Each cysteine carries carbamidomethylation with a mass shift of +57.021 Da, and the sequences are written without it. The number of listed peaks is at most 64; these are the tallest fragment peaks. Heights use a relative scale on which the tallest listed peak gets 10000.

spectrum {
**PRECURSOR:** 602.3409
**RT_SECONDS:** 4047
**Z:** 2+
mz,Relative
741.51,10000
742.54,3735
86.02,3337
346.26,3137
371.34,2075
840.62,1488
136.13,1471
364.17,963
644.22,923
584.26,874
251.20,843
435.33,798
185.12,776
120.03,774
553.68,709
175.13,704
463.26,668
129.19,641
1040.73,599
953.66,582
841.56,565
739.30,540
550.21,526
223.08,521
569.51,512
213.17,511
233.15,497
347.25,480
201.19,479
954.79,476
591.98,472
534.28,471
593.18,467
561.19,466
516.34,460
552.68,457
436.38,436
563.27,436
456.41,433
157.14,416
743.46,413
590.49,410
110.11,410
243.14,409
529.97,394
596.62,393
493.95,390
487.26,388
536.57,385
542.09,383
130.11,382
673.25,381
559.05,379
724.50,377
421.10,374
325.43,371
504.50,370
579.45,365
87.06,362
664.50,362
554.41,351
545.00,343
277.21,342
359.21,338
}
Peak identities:
  175.13 y(1) +R
  516.34 y(4) +VLE
  644.22 y(5) +Q
  741.51 y(6) +P
  371.34 y(6)++
  840.62 y(7) +V
  953.66 y(8) +I
  1040.73 y(9) +S
  251.20 b(2) +YS
  364.17 b(3) +I
  463.26 b(4) +V
  157.14 y(1)-H2O
  724.50 y(6)-NH3
  233.15 b(2)-H2O
  346.26 b(3)-H2O
  223.08 a(2)
  435.33 a(4)
  86.02 imm. L/I
  742.54 y(6) M+1
  841.56 y(7) M+1
Putative IDs:
1) YSIVPQVLER	0.99
Elemental formula: C55H90N14O16; Calculated mass: 1202.6659 Da; Source protein: Uncharacterized protein (TGME49_293360, A0A125YR47); Residues: 217-226; Organism: Toxoplasma gondii

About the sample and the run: The biological material was derived from Toxoplasma gondii. The enzyme used for digestion was trypsin. The instrument used was Orbitrap Eclipse. MS2 resolution: low (0.5 m/z tolerance).